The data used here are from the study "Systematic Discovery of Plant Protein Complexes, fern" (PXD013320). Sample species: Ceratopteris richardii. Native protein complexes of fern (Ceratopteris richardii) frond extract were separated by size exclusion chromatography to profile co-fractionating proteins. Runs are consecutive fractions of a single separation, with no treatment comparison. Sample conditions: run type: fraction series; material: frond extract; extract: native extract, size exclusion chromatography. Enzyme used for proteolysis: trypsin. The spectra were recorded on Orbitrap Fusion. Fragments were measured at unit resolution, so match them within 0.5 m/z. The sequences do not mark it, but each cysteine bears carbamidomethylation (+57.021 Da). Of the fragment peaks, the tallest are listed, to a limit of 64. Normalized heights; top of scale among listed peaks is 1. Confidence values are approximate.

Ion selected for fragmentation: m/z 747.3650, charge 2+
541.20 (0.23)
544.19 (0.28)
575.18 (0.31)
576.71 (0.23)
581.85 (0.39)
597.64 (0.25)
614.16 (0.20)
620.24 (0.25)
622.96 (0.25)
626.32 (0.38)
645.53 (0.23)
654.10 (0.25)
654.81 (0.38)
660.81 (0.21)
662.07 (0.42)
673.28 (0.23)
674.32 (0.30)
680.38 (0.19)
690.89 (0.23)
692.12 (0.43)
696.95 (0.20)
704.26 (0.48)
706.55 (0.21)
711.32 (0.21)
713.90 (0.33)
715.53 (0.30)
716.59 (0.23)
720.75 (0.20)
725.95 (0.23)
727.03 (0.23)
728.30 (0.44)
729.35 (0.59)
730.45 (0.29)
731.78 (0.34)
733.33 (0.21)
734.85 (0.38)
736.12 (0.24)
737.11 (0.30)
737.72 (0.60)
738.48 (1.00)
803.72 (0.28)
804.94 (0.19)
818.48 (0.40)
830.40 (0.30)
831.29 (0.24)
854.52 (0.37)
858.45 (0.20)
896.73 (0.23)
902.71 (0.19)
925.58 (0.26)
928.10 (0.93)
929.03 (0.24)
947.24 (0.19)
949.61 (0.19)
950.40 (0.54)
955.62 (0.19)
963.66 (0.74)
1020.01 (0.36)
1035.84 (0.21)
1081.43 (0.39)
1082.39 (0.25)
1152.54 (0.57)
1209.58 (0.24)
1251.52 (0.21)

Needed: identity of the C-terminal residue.
K, that is, lysine.

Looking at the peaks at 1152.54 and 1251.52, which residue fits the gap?
Observed 98.98, residue mass 99.07, matched to valine (V).

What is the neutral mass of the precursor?
The expression (m/z − 1.00728) × 2 evaluates to 1492.715 Da.

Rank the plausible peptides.
ELVAMM[Oxidation]VEADLEK
Probability: 98%

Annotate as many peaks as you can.
prec-H2O^2 (738.48); y10 (1152.54); y8 (950.40); y6 (704.26); y9 (1081.43); y11^2 (626.32); y5 (575.18); b5 (544.19); y9+i (1082.39); b6-H2O (673.28); y10^2 (576.71); y9^2 (541.20); y11 (1251.52)